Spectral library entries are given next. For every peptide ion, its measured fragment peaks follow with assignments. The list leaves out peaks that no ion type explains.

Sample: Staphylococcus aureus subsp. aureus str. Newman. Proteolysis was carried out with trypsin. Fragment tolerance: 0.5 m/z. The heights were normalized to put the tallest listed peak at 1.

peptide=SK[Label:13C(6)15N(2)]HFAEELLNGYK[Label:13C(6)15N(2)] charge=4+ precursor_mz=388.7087
- 245.16	0.04 y4^2
- 361.34	0.02 b3
- 375.24	0.08 y3
- 419.24	0.11 b7^2
- 475.82	1.00 b8^2
- 489.32	0.32 y4
- 532.34	0.24 b9^2
- 585.41	0.03 y5-NH3
Confidence: very strong, 99%